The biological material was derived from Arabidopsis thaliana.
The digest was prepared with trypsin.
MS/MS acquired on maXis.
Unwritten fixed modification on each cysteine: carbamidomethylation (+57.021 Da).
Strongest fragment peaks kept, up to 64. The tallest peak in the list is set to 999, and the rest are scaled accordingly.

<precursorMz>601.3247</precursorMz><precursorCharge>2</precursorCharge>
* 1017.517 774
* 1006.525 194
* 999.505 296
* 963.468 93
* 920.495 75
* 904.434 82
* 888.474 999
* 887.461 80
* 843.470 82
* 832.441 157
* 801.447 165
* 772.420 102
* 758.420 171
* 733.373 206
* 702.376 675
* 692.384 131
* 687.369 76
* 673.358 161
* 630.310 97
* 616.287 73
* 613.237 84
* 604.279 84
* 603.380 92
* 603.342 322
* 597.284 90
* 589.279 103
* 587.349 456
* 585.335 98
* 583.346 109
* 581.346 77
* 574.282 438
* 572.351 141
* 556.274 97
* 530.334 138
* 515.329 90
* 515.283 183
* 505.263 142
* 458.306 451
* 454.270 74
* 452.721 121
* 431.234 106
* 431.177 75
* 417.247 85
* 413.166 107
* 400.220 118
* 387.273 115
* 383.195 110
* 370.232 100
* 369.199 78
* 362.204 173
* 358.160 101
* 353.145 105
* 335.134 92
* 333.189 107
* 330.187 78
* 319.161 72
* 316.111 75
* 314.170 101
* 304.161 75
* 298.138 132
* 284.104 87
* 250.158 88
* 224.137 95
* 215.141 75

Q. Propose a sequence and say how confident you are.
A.
  ALESVDEALVR	99%

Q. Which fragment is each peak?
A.
* 314.170 = b3
* 316.111 = DEA internal
* 383.195 = b4-H2O
* 387.273 = y3
* 431.177 = ESVD internal
* 458.306 = y4
* 587.349 = y5
* 597.284 = b6-H2O
* 702.376 = y6
* 801.447 = y7
* 888.474 = y8
* 999.505 = y9-H2O
* 1017.517 = y9

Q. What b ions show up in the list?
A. b3.

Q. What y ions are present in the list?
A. y3, y4, y5, y6, y7, y8 and y9.

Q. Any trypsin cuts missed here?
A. Count: 0.